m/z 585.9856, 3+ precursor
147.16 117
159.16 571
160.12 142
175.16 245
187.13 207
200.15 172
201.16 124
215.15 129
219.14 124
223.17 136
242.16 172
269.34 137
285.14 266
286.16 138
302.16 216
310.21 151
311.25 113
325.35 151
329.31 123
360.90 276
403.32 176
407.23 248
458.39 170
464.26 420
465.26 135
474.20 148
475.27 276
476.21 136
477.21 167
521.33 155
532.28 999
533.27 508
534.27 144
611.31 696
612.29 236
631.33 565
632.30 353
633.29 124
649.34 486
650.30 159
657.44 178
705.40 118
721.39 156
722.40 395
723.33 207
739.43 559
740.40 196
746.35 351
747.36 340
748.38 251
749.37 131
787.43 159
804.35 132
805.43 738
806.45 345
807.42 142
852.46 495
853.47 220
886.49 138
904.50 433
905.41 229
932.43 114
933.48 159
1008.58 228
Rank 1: [Acetyl]-LLHDQVGVIQFGPYK
Assignment confidence: 0.85
Molecular formula: C83H126N20O22; Mass error: -0.3 ppm; Matched intensity: 48%; Backbone bonds with an ion: 11 of 14; Neutral mass: 1754.935 Da; Order not fixed by the main ion series: L1-D4
Assigned peaks: 147.16: y1, 310.21: y2, 325.35: b5(2+), 403.32: b7(2+), 407.23: y3, 464.26: y4, 465.26: y4 M+1, 521.33: b4, 611.31: y5, 612.29: y5 M+1, 631.33: b5-H2O, 649.34: b5, 650.30: b5 M+1, 721.39: y6-H2O, 722.40: y6-NH3, 723.33: y6-NH3 M+1, 739.43: y6, 740.40: y6 M+1, 787.43: b7-H2O, 805.43: b7 or b14(2+), 852.46: y7, 853.47: y7 M+1, 886.49: b8-H2O, 904.50: b8, 905.41: b8 M+1, 1008.58: y9

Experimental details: The study's record names Homo sapiens and Mus musculus. Sample conditions: extract: in-gel tryptic digest. Digested with trypsin. MS/MS on Orbitrap Fusion Lumos, fragmentation by HCD. Low-resolution MS/MS; allow 0.5 m/z on fragment masses.